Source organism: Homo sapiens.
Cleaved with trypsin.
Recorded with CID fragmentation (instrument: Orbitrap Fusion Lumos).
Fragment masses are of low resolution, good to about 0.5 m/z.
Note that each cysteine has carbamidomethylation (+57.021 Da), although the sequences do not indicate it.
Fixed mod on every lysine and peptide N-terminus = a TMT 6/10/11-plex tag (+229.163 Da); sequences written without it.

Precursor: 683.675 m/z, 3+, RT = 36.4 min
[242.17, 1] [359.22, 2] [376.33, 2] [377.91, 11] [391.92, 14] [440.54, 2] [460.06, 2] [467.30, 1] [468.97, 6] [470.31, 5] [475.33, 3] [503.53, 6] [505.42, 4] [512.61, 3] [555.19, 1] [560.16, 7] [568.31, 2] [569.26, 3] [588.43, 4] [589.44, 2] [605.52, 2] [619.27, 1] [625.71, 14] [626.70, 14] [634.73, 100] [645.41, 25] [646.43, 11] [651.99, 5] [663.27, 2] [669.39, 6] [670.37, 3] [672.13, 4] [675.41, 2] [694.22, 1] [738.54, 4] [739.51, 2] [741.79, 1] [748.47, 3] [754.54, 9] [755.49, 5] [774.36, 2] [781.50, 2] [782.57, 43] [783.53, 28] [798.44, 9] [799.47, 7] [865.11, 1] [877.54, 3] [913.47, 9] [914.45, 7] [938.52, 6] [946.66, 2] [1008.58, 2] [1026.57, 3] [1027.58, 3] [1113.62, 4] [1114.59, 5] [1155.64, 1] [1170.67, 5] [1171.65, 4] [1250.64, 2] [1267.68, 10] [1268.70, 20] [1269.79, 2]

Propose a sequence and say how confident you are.
#1 SGTLGHPGSLDETTYER (prob. 99%)

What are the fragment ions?
m/z 391.92: b6²⁺
m/z 467.30: y3
m/z 475.33: b3
m/z 503.53: b9-H2O²⁺
m/z 568.31: y4
m/z 588.43: b4
m/z 589.44: b4 M+1
m/z 634.73: y11²⁺
m/z 645.41: b5
m/z 646.43: b5 M+1
m/z 669.39: y5
m/z 670.37: y5 M+1
m/z 754.54: a6
m/z 781.50: y6-NH3
m/z 782.57: b6
m/z 783.53: b6 M+1
m/z 798.44: y6
m/z 913.47: y7
m/z 1008.58: y8-H2O
m/z 1026.57: y8
m/z 1113.62: y9
m/z 1170.67: y10
m/z 1267.68: y11

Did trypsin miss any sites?
Zero.